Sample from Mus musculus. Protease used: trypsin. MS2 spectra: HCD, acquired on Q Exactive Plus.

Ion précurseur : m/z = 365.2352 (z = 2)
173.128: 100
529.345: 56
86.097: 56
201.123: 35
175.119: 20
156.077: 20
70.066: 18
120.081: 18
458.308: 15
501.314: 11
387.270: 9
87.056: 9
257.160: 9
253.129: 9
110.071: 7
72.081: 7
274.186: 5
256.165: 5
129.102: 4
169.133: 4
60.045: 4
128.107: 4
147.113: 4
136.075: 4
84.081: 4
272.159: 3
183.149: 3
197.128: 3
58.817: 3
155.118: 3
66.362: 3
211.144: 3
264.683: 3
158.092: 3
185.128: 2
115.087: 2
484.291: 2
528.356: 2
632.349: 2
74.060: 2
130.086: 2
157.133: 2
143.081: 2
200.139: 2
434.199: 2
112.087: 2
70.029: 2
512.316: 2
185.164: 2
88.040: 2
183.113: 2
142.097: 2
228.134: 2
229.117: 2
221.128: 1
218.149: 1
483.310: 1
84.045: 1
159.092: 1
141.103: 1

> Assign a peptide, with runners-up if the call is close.
SLAAIVR (confidence 98%)

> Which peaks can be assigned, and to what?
[(175.119, "y1"), (274.186, "y2"), (387.270, "y3"), (458.308, "y4"), (529.345, "y5"), (201.123, "b2"), (272.159, "b3"), (158.092, "y1-NH3"), (257.160, "y2-NH3"), (512.316, "y5-NH3"), (183.113, "b2-H2O"), (60.045, "a1"), (173.128, "a2"), (115.087, "int. AA-CO"), (143.081, "int. AA"), (157.133, "int. LA-CO"), (185.128, "int. LA"), (256.165, "int. LAA"), (72.081, "Imm-V"), (86.097, "Imm-L/I"), (112.087, "Imm-R-NH3")]